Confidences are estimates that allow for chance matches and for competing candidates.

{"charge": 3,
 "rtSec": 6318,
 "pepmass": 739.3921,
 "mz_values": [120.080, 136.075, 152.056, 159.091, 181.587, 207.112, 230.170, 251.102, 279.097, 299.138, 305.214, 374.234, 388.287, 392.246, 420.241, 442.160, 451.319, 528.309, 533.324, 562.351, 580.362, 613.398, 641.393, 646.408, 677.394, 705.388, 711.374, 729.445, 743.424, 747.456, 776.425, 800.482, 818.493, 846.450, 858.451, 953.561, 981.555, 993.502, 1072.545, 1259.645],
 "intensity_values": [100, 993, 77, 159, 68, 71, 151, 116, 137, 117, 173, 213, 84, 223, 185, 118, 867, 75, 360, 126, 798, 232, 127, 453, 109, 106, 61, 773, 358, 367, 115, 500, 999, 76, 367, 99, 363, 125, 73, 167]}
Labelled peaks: 136.075 -> Y immonium, 251.102 -> internal-YD-CO, 279.097 -> internal-YD, 305.214 -> tag ion, 392.246 -> a1, 420.241 -> b1, 442.160 -> internal-YYD, 451.319 -> y1, 533.324 -> b2, 562.351 -> y2-H2O, 580.362 -> y2, 646.408 -> b3, 729.445 -> b4-H2O, 743.424 -> y3, 747.456 -> b4, 800.482 -> b5-H2O, 818.493 -> b5, 858.451 -> y4, 953.561 -> a6, 981.555 -> b6, 1072.545 -> y6, 1259.645 -> b8
Candidates:
#1 [TMTpro]-DLLTAYYDVDYEK[TMTpro] (prob. 0.99)
Mods: a TMTpro tag on the N-terminus and a TMTpro tag on K13; Calculated monoisotopic mass: 2215.1546 Da; Error: -0.0 ppm; Matched intensity: 81%; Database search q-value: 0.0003; Protein match: Protein disulfide-isomerase A3 (Pdia3, P27773); Organism: Mus musculus; Neutral mass: 2215.154 Da; Order not fixed by the main ion series: none

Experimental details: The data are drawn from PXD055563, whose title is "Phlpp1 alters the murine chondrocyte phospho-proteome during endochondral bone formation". The sample was sourced from Mus musculus. The sample: material: chondrocytes; extract: phosphopeptide enriched (Fe-NTA); fraction: 02. The proteins underwent trypsin digestion. Spectrometer: Orbitrap Fusion Lumos.